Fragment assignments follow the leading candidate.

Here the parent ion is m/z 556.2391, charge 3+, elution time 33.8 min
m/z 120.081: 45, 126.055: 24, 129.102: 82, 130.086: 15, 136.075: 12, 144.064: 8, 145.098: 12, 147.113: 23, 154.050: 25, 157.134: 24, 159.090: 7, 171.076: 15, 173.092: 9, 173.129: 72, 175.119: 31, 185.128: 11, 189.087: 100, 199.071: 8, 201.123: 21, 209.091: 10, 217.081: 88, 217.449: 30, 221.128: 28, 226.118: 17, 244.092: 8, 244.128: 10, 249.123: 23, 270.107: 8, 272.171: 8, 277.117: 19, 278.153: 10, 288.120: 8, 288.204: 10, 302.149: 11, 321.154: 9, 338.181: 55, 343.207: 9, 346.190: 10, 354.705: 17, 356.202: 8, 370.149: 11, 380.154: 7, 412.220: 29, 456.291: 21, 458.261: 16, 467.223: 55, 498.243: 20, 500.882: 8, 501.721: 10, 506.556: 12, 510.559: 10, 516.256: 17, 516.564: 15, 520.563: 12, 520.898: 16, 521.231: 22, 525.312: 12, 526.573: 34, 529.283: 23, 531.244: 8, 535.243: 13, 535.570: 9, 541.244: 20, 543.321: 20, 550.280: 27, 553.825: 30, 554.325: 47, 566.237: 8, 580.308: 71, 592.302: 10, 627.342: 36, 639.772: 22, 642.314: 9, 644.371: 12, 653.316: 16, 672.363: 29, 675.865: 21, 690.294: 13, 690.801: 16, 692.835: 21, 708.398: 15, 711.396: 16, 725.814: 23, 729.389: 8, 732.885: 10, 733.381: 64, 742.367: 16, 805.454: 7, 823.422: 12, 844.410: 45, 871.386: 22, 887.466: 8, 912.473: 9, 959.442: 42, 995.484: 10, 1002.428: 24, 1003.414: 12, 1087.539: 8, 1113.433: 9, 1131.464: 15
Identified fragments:
mz,ion
147.113,y1
278.153,y2
516.256,y4
653.316,y5
871.386,y7
1002.428,y8
501.721,y8 2+
1131.464,y9
566.237,y9 2+
639.772,y10 2+
690.294,y11 2+
725.814,y12 2+
217.081,b2
288.120,b3
129.102,y1-H2O
130.086,y1-NH3
498.243,y4-H2O
199.071,b2-H2O
270.107,b3-H2O
189.087,a2
120.081,immonium F
690.801,y11 2+ isotope
Top hit: SEATFEMSMHHTMK (confidence 0.99)
Molecular formula: C69H107N19O23S3
Theoretical neutral mass: 1665.6949 Da
Precursor error: +0.3 ppm
Matched intensity: 28%
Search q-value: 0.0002
From protein: E3 ubiquitin-protein ligase MYCBP2 (Mycbp2, Q7TPH6)
Location: 3210-3223
Protein's organism: Mus musculus
Residues the ladder does not order: S1-E2, S8-M9, H11-T12
Probably mixed in: RVSISEGDDKIEYR (3+, m/z 556.28): y1 175.119, y2 338.181, b3 343.207, b4 456.291, y3 467.223, b5 543.321, y4 580.308, b6 672.363, y5 708.398, b7 729.389, y6 823.422, b8 844.410, b9 959.442, b10 1087.539

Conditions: The sample was sourced from Mus musculus. Sample details: strain: NRAS-mutated mouse melanoma cells; material: cultured melanoma cells; medium: HAM F-12 with 10% fetal bovine serum; extract: anti-ARAF immunoprecipitation, on-bead tryptic digest. Digest: trypsin. Fragmentation: HCD; instrument: Q Exactive HF-X.